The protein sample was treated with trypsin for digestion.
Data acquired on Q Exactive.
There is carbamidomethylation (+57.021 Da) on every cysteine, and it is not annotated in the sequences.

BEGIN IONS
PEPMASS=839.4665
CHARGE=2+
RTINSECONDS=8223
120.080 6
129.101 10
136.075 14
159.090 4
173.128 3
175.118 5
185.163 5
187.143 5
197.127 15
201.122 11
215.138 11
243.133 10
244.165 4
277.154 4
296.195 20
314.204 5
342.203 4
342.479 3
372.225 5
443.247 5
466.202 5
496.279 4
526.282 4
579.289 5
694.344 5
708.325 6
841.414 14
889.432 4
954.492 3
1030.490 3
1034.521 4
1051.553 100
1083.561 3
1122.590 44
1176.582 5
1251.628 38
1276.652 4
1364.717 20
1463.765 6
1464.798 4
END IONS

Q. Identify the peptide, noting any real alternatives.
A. ITVLEAPIFYIGEGR, very high

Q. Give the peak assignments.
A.
immonium F: 120.080
immonium Y: 136.075
int TV-CO: 173.128
y1: 175.118
a2: 187.143
b2-H2O: 197.127
int TV: 201.122
b2: 215.138
int LE: 243.133
int YI: 277.154
b3-H2O: 296.195
b3: 314.204
int VLE: 342.203
int TVLE: 443.247
y9++: 526.282
y6: 694.344
y7: 841.414
y8: 954.492
y9-NH3: 1034.521
y9: 1051.553
y10: 1122.590
y11: 1251.628
y12: 1364.717
y13: 1463.765